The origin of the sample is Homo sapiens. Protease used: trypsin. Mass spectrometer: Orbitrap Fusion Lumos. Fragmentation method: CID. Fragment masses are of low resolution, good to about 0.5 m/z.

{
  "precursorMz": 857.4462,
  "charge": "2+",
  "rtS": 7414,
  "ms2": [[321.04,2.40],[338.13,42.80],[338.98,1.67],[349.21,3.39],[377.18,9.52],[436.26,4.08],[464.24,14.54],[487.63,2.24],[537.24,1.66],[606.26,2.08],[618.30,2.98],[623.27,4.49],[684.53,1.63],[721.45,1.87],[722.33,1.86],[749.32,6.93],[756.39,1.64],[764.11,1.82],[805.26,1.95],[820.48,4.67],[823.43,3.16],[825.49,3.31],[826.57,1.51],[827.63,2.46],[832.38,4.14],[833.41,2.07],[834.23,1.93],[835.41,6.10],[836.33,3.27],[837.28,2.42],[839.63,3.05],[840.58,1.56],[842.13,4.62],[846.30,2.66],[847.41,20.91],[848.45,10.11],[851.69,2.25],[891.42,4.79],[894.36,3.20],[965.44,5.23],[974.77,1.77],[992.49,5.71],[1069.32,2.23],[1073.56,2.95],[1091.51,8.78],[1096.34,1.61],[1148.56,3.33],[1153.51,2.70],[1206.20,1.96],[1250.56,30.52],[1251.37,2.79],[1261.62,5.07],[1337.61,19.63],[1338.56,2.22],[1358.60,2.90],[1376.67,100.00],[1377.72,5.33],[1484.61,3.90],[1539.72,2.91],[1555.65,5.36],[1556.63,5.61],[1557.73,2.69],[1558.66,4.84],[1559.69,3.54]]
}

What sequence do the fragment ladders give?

A neutral mass of 1712.878 Da follows from the precursor at m/z 857.4462 with charge 2+.

y series, C-terminal end first, starting from the mass of water plus a proton (19.018):
y2 338.13: +319.11 = a gap, perhaps R + Y
y(n) 623.27: +285.14 = a gap, perhaps E + R, or V + W
y(n) 722.33: +99.06 = V
y(n) 823.43: +101.10 = T
y(n) 894.36: +70.93 = A
y(n) 965.44: +71.08 = A
y(n) 1153.51: +188.07 = a gap, perhaps G + M, or S + T
y(n) 1250.56: +97.05 = P
y(n) 1337.61: +87.05 = S
Step from the last y ion to MH+: 376.28 = F with the terminal +229.16

b series, N-terminal residue first, counted from a proton (1.007):
b1 377.18: +376.17 = F with the terminal +229.16
b2 464.24: +87.06 = S
b4 618.30: +154.06 = a gap, perhaps G + P
b5 749.32: +131.02 = M
b6 820.48: +71.16 = A
b7 891.42: +70.94 = A
b8 992.49: +101.07 = T
b9 1091.51: +99.02 = V
b10 1148.56: +57.05 = G
b11 1261.62: +113.06 = L/I
b12 1376.67: +115.05 = D
b13 1539.72: +163.05 = Y
From the end of the b ladder to the whole peptide (MH+, less water): 156.15 = R

Between the cleavages of b 618.30 and y 1153.51, by the precursor mass: 56.92 = G

[+229.1629]-FSPGMAATVGIDYR matches; calculated mass 1712.876 Da. The ladders do not distinguish L from I.

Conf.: 0.99
Ions assigned: 321.04 y2-NH3, 338.13 y2, 349.21 a1, 377.18 b1, 436.26 a2, 464.24 b2, 606.26 y5-NH3, 618.30 b4, 623.27 y5, 722.33 y6, 749.32 b5, 820.48 b6, 823.43 y7, 891.42 b7, 894.36 y8, 965.44 y9, 992.49 b8, 1073.56 b9-H2O, 1091.51 b9, 1148.56 b10, 1153.51 y11, 1250.56 y12, 1251.37 y12 isotope, 1261.62 b11, 1337.61 y13, 1338.56 y13 isotope, 1358.60 b12-H2O, 1376.67 b12, 1377.72 b12 isotope, 1539.72 b13